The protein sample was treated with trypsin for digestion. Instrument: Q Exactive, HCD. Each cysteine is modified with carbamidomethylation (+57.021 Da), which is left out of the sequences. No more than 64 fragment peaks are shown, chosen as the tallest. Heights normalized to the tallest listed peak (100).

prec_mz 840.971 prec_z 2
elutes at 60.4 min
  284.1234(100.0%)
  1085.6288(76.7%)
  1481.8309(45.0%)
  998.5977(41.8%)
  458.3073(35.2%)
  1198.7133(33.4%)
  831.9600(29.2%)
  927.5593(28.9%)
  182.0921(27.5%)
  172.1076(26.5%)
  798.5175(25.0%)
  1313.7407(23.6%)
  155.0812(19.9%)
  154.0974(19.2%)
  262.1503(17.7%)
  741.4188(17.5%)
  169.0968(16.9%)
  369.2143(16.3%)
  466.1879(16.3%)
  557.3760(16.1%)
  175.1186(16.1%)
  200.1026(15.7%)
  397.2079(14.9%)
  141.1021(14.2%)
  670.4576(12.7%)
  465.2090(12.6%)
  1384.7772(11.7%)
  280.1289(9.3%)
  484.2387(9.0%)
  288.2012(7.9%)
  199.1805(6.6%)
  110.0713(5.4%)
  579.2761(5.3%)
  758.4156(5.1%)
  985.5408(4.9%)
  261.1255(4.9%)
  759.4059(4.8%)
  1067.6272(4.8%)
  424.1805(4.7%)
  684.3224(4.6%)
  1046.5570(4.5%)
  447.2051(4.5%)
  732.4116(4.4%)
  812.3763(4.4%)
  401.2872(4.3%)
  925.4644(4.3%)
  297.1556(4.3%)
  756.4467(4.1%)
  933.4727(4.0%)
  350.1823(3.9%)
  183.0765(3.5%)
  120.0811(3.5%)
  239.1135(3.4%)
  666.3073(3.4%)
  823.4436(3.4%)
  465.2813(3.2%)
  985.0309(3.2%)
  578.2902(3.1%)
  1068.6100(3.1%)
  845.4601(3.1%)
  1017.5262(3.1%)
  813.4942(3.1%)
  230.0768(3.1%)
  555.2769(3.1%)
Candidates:
- QAPADLSAEQLVGLLR [very strong, 99%]
PTMs: none
Share of listed intensity explained: 81%
Order not shown by the fragments: Q1-A2
Peak identities: 141.10 (AP-28 internal), 169.10 (AP internal), 172.11 (a2), 175.12 (y1), 182.09 (b2-18), 183.08 (b2-17), 200.10 (b2), 280.13 (b3-17), 284.12 (PAD internal), 288.20 (y2), 297.16 (b3), 350.18 (b4-18), 397.21 (PADL internal), 401.29 (y3), 458.31 (y4), 465.21 (b5-18), 466.19 (b5-17), 484.24 (PADLS internal), 555.28 (PADLSA internal), 557.38 (y5), 578.29 (b6-18), 579.28 (b6-17), 666.31 (b7-17), 670.46 (y6), 732.41 (y14-18^2), 741.42 (y14^2), 798.52 (y7), 831.96 (precursor-18^2), 927.56 (y8), 998.60 (y9), 1067.63 (y10-18), 1068.61 (y10-17), 1085.63 (y10), 1198.71 (y11), 1313.74 (y12), 1384.78 (y13), 1481.83 (y14)